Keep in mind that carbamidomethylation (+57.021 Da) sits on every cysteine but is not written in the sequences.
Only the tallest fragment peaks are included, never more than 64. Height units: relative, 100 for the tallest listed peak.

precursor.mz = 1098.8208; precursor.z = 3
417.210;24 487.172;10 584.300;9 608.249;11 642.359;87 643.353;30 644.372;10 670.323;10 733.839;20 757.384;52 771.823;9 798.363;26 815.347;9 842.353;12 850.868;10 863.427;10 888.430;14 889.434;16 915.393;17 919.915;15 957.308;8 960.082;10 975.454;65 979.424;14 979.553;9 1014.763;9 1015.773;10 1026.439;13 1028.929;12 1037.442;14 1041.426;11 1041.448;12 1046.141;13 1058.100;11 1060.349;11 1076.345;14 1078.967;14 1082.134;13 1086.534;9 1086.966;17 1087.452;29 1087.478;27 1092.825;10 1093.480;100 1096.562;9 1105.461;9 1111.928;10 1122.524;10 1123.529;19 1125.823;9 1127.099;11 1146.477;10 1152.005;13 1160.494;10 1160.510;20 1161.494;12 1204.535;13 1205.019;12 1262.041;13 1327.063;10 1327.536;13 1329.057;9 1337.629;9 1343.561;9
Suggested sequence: (+26.02)-AGVYPEKDQAENEDGAQENTFSMDPQLER
Conf.: doubtful
Observed mass: 3293.441 Da
Fragment assignments: 642.359 y5; 757.384 y6; 888.430 y7; 975.454 y8; 1122.524 y9; 1337.629 y11; 733.839 y12^2+; 1105.461 y19^2+; 1205.019 y21^2+; 417.210 b4; 815.347 b15^2+; 850.868 b16^2+; 979.424 b18^2+; 1086.966 b20^2+; 1160.510 b21^2+; 1327.063 b24^2+; 842.353 b16-17^2+; 1152.005 b21-17^2+; 1092.825 precursor-18^3+; 889.434 y7 13C

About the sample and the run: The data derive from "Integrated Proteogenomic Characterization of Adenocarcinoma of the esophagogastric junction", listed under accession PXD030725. Sample organism: Homo sapiens. Conditions of this sample: material: esophagogastric junction tissue. Proteolytic enzyme: trypsin. Acquired on autoflex.